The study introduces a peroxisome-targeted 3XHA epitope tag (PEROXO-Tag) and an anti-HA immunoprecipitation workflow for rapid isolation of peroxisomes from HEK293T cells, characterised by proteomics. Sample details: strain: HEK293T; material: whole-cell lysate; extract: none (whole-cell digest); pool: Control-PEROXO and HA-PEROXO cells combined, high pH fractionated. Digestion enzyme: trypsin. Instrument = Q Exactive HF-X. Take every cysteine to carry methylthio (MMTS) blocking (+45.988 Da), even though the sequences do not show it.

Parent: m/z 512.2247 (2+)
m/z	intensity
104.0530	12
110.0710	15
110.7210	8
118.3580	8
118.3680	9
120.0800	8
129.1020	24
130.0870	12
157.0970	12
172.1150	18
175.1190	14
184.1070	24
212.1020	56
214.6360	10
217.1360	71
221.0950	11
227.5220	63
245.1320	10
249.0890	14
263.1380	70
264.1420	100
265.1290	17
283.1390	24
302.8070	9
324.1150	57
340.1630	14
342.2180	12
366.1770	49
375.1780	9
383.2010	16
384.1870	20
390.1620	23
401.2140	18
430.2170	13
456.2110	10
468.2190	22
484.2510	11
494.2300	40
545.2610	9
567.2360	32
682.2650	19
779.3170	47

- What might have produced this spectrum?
  MLPDKDCR
How sure: near certain
Other possibilities: none found

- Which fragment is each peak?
  175.12 is y1, 324.12 is y2, 567.24 is y4, 682.27 is y5, 779.32 is y6, 390.16 is y6(2+), 245.13 is b2, 217.14 is a2, 456.21 is internal PDKD, 104.05 is Imm-M

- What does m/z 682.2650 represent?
  The peak at m/z 682.2650 is assigned to y5, which represents the last 5 residues (DKDCR), charge 1+.

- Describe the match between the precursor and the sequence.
  Referenced to the computed m/z of 512.2246, the error is +0.1 ppm.